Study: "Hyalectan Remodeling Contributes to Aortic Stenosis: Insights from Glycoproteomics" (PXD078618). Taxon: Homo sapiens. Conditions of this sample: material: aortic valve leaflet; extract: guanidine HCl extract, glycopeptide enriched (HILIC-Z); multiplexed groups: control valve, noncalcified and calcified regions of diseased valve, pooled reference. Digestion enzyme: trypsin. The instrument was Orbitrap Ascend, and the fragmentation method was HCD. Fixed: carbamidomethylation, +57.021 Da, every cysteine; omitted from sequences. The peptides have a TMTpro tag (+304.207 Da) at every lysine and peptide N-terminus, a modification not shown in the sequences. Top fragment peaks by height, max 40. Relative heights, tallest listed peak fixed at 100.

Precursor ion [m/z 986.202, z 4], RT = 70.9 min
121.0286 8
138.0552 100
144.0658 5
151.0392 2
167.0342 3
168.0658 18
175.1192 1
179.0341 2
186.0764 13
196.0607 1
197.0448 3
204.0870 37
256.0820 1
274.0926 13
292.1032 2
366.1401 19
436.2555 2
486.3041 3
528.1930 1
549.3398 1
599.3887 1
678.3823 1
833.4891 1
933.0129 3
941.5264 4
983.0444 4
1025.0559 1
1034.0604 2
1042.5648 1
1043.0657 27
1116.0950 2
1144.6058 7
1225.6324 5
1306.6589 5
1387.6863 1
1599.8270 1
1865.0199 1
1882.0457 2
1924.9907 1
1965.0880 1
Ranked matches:
  MIEN[+2059.7349]GSLSFLPTLR 0.90
PTMs: an N-glycan of composition HexNAc4Hex5Fuc1NeuAc1 on N4 | Elemental formula: C157[13C]7H270N24[15N]2O81S | Monoisotopic mass: 3940.7704 Da | Measured neutral mass: 3940.779 Da
Peak labels:
121.0286 8 unassigned
138.0552 100 oxonium HexNAc fragment
144.0658 5 oxonium HexNAc fragment
151.0392 2 unassigned
167.0342 3 unassigned
168.0658 18 oxonium HexNAc-2H2O
175.1192 1 y1
179.0341 2 unassigned
186.0764 13 oxonium HexNAc-H2O
196.0607 1 unassigned
197.0448 3 unassigned
204.0870 37 oxonium HexNAc
256.0820 1 unassigned
274.0926 13 oxonium NeuAc-H2O
292.1032 2 oxonium NeuAc
366.1401 19 oxonium HexHexNAc
436.2555 2 b1
486.3041 3 y4
528.1930 1 oxonium Hex2HexNAc
549.3398 1 b2
599.3887 1 y5
678.3823 1 b3
833.4891 1 y7
933.0129 3 unassigned
941.5264 4 Y0(2+)
983.0444 4 unassigned
1025.0559 1 unassigned
1034.0604 2 unassigned
1042.5648 1 unassigned
1043.0657 27 Y1(2+)
1116.0950 2 Y1+Fuc(2+)
1144.6058 7 Y2(2+)
1225.6324 5 Y3(2+)
1306.6589 5 Y4(2+)
1387.6863 1 Y5(2+)
1599.8270 1 unassigned
1865.0199 1 unassigned
1882.0457 2 Y0
1924.9907 1 unassigned
1965.0880 1 unassigned